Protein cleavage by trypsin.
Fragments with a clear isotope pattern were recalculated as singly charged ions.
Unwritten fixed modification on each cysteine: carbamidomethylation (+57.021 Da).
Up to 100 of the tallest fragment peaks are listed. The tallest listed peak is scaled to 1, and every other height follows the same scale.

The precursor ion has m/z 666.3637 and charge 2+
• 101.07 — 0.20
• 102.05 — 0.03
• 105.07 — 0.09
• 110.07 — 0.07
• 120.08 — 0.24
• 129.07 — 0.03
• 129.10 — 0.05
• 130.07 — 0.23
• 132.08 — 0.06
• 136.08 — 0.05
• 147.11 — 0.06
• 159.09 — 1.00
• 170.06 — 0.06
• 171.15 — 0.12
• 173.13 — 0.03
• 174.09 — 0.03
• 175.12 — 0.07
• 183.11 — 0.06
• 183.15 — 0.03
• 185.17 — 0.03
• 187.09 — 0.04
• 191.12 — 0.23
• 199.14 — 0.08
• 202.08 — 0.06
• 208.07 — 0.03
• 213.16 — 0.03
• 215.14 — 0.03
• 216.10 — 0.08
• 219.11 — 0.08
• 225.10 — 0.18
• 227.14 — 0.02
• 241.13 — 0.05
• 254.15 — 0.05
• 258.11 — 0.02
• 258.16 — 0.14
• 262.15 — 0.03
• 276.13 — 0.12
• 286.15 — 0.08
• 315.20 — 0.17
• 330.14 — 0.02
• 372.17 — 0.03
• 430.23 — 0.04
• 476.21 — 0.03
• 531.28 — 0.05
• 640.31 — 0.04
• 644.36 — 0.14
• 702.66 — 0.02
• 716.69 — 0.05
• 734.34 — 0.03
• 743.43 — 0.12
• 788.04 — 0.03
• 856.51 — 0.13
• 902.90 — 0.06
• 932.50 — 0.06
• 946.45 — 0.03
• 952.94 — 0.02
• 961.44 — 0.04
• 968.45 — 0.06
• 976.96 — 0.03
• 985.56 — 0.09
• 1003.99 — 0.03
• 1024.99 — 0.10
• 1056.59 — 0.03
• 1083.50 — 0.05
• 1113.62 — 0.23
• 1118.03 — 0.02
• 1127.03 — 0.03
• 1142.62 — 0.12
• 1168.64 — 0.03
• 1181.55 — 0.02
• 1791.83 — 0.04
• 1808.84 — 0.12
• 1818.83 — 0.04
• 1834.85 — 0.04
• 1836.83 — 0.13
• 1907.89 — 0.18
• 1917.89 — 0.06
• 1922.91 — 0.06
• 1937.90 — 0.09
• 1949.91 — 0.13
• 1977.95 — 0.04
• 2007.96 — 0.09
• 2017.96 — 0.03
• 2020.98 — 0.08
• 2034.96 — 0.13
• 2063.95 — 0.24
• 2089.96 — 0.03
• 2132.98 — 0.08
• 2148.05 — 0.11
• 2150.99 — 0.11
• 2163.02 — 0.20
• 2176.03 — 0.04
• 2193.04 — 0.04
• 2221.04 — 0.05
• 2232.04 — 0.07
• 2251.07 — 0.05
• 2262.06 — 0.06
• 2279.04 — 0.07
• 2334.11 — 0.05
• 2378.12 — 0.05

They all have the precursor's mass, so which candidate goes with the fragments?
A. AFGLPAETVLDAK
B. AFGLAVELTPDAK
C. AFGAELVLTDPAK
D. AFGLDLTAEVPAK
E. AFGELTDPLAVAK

Answer: C (AFGAELVLTDPAK).

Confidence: firm
Explained peaks:
147.11 → y1 +K
315.20 → y3 +PA
430.23 → y4 +D
531.28 → y5 +T
644.36 → y6 +L
743.43 → y7 +V
856.51 → y8 +L
985.56 → y9 +E
1056.59 → y10 +A
1113.62 → y11 +G
219.11 → b2 +AF
276.13 → b3 +G
476.21 → b5 +AE
129.10 → y1-H2O
191.12 → a2
258.11 → int(GAE)
102.05 → imm. E
120.08 → imm. F